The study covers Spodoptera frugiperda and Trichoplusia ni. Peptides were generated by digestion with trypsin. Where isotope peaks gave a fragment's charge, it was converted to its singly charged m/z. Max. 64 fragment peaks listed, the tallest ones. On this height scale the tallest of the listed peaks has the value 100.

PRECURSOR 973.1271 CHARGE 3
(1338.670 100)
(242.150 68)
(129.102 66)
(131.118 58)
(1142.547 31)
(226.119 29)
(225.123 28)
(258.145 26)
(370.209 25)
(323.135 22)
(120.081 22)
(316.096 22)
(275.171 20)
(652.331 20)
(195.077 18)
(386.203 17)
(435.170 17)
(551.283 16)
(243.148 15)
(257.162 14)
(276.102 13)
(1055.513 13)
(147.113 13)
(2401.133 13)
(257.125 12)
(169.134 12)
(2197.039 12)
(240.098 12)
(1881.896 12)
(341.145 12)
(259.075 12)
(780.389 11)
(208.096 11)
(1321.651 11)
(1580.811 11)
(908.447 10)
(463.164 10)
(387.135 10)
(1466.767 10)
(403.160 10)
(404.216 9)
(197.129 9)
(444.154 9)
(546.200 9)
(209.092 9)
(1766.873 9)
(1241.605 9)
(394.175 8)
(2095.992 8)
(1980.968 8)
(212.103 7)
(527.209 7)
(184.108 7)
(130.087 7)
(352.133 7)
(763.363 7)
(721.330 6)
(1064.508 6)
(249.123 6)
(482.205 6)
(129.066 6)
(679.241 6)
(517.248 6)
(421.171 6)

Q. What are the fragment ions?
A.
y1: 147.11
y2: 275.17
y3: 404.22
y4: 551.28
y5: 652.33
y6: 780.39
y7: 908.45
y8: 1055.51
y9: 1142.55
y11: 1338.67
y12: 1466.77
y13: 1580.81
y15: 1766.87
y16: 1881.90
y17: 1980.97
y18: 2095.99
y19: 2197.04
y21: 2401.13
b2: 242.15
b3: 370.21
b4: 517.25
b6: 721.33
y1-H2O: 129.10
y1-NH3: 130.09
y2-H2O: 257.16
y2-NH3: 258.15
y3-H2O: 386.20
y6-NH3: 763.36
y11-NH3: 1321.65
b2-NH3: 225.12
int. PV-CO: 169.13
int. PV: 197.13
int. NK: 243.15
int. FT: 249.12
int. QQ: 257.13
int. QM(+15.99): 276.10
int. M(+15.99)GF: 352.13
int. GFTD: 421.17
imm(F): 120.08

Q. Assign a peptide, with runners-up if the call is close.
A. LQQM(+15.99)GFTDVDADNKPVSFQQTFEQK [0.99]

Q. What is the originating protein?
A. Septin (LOC118270886, A0A9R0EL75, Spodoptera frugiperda), residues 304 to 328; it is shared, with other genes numbering 2.

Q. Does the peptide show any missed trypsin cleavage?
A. Count: 0.

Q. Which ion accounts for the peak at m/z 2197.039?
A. m/z 2197.039 corresponds to y19, i.e. the last 19 residues (TDVDADNKPVSFQQTFEQK), charge 1+.

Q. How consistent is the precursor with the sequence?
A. The m/z should be 973.1273 in theory, so the error is -0.2 ppm.